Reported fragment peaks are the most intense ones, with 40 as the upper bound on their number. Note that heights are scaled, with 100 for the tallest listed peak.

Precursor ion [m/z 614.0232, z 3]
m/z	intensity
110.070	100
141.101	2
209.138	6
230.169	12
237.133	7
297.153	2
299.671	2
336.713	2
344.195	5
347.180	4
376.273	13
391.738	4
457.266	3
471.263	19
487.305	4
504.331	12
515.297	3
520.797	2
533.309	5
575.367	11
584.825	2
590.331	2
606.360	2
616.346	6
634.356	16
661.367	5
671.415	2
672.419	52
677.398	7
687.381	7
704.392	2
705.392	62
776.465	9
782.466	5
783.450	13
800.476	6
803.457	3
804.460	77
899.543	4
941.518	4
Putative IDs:
1. [+229.1629]-TTTTAVHVQPAQK[+229.1629] (prob. 0.99)
Modifications: a TMT 6/10/11-plex tag on the N-terminus and a TMT 6/10/11-plex tag on K13; Chemical formula: C75[13C]8H140N20[15N]2O24; Calculated monoisotopic mass: 1839.0620 Da; Error: -7.7 ppm; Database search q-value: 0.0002
Peak identities: y1 (376.273) | y2 (504.331) | y3 (575.367) | y4 (672.419) | y4^2+ (336.713) | y5 (800.476) | y6 (899.543) | b3 (533.309) | b4 (634.356) | b5 (705.392) | b6 (804.460) | b7 (941.518) | b7^2+ (471.263) | b8^2+ (520.797) | b9^2+ (584.825) | y2-17 (487.305) | y5-17 (783.450) | b3-18 (515.297) | b4-18 (616.346) | b5-18 (687.381) | a4 (606.360) | a5 (677.398) | a6 (776.465) | internal VH-28 (209.138) | internal VH (237.133) | internal QPA (297.153) | imm H (110.070) | whole tag (230.169)

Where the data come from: Proteins were proteolysed with trypsin. Fragmented using HCD.